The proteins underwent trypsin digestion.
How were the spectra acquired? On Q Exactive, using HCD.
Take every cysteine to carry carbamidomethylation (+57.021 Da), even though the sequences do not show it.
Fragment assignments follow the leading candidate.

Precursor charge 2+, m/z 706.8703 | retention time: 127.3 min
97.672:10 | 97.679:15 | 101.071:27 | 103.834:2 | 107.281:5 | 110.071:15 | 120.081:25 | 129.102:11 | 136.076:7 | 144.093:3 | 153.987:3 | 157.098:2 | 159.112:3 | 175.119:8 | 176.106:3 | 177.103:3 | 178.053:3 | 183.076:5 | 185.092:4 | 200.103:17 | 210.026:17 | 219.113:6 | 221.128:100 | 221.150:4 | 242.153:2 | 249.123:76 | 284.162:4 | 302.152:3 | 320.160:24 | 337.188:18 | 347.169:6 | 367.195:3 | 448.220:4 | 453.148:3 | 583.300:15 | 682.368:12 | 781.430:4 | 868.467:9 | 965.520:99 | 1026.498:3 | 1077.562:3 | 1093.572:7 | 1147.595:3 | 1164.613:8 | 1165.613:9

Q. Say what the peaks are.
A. y1 (175.12); y5 (583.30); y6 (682.37); y7 (781.43); y8 (868.47); y9 (965.52); y10 (1093.57); y11 (1164.61); b2 (249.12); b3 (320.16); b4 (448.22); y11-NH3 (1147.60); b3-H2O (302.15); a2 (221.13); int(VG-CO) (129.10); int(VG) (157.10); int(PS) (185.09); int(AQ) (200.10); int(FA) (219.11); int(PSV) (284.16); int(FAQ) (347.17); immonium Q (101.07); immonium F (120.08); y11 13C (1165.61)

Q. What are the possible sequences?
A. TFAQPSVVGGFFR
Confidence: 99%

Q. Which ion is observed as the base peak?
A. The peak at m/z 221.128 belongs to a2, i.e. the first 2 residues (TF), charge 1+, minus CO.

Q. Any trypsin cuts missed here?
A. There are none.

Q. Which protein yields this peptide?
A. DNA photolyase, putative (LtaPh_0903600, A0A640K9A1, Leishmania tarentolae), residues 422 to 434.

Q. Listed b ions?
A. b2, b3 and b4.